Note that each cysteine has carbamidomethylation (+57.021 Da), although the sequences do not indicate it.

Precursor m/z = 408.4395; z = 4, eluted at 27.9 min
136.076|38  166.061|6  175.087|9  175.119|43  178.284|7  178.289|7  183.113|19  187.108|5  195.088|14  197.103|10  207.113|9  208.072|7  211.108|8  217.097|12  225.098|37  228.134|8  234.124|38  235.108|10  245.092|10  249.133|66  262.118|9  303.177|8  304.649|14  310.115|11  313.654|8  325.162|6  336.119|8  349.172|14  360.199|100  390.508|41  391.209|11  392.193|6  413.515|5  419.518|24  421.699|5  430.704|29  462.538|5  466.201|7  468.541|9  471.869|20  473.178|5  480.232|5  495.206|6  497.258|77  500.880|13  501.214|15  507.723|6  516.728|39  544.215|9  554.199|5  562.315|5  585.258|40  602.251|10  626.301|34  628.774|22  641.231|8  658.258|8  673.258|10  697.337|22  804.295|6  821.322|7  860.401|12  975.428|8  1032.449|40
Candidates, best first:
  LNFSHGDYAEHGQR | 99%
PTMs: none | Elemental formula: C70H99N23O23 | Precursor mass error: +0.3 ppm | Share of listed intensity explained: 79% | Protein match: Pyruvate kinase I (pykF, P0AD62) | Location: 33-46
Identified fragments: 136.076 -> Imm-Y | 175.119 -> y1 | 195.088 -> internal HG | 197.103 -> internal SH-CO | 207.113 -> internal FS-CO | 211.108 -> b2-NH3 | 217.097 -> internal FS-H2O | 225.098 -> internal SH | 228.134 -> b2 | 234.124 -> internal NF-CO | 235.108 -> internal FS | 249.133 -> y4++ | 262.118 -> internal NF | 303.177 -> y2 | 304.649 -> y5-H2O++ | 310.115 -> internal HGD | 313.654 -> y5++ | 336.119 -> internal GDY | 349.172 -> y6++ | 360.199 -> y3 | 390.508 -> y10+++ | 419.518 -> y11+++ | 421.699 -> y7-H2O++ | 430.704 -> y7++ | 468.541 -> y12+++ | 473.178 -> internal HGDY | 480.232 -> y4-NH3 | 497.258 -> y4 | 507.723 -> y9-H2O++ | 516.728 -> y9++ | 585.258 -> y10++ | 626.301 -> y5 | 628.774 -> y11++ | 697.337 -> y6 | 860.401 -> y7 | 975.428 -> y8 | 1032.449 -> y9

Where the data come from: Origin (species): Escherichia coli. Anti-FLAG pulldown with TEV elution; sulfo-SDA crosslinking (50-1000 µM) with UV stimulation at 365 nm; LysC/trypsin digestion; Superdex peptide SEC fractionation; nanoLC on 50 cm EASY-Spray C18; Orbitrap Fusion Lumos DDA with HCD; xiSEARCH. Experimental condition: run type: fraction series; strain: K12; material: affinity pull-down eluate from cell lysate; genotype: SPA-tagged rpoB; treatment: anti-FLAG pull-down, bait RpoB; extract: sulfo-SDA crosslinked tryptic peptides, peptide size exclusion fraction; fraction: SEC fraction 11. Protein cleavage by trypsin. Acquisition instrument: Orbitrap Fusion Lumos.